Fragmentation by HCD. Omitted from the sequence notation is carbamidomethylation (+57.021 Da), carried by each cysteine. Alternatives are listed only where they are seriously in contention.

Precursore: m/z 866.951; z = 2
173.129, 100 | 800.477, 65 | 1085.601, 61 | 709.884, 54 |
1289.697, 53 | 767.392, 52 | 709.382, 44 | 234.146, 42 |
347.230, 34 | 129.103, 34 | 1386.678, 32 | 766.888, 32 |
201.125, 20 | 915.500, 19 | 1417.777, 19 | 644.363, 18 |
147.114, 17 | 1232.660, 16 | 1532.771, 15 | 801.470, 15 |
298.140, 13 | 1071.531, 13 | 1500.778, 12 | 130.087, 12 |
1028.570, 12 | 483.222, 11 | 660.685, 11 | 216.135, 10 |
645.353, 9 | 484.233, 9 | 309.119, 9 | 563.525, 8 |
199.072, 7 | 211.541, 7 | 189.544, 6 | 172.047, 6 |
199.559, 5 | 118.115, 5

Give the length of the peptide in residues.
17 amino acid residues.

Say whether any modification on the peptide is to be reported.
Negative.

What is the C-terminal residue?
Lysine, i.e. K.

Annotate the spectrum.
* 147.114 = y1 +K
* 234.146 = y2 +S
* 347.230 = y3 +L
* 644.363 = y6 +PAE
* 800.477 = y7 +R
* 915.500 = y8 +D
* 1028.570 = y9 +I
* 1085.601 = y10 +G
* 1232.660 = y11 +F
* 1289.697 = y12 +G
* 645.353 = y12^2+
* 1417.777 = y14 +GA
* 709.382 = y14^2+
* 1532.771 = y15 +D
* 766.888 = y15^2+
* 201.125 = b2 +TV
* 1386.678 = b14
* 129.103 = y1-H2O
* 130.087 = y1-NH3
* 216.135 = y2-H2O
* 298.140 = b3-H2O
* 483.222 = b6-H2O
* 1071.531 = b11-H2O
* 173.129 = a2
* 709.884 = y14^2+ iso1
* 767.392 = y15^2+ iso1

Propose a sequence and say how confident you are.
1. TVDGAGFGIDRPAELSK, probability 0.99

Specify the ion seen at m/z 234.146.
That's y2 at m/z 234.146, in other words the last 2 residues (SK), charge 1+.

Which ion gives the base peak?
The peak at m/z 173.129 belongs to a2, i.e. the first 2 residues (TV), charge 1+, minus CO.

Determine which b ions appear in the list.
b2 and b14.

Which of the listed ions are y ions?
y1, y2, y3, y6, y7, y8, y9, y10, y11, y12, y14 and y15.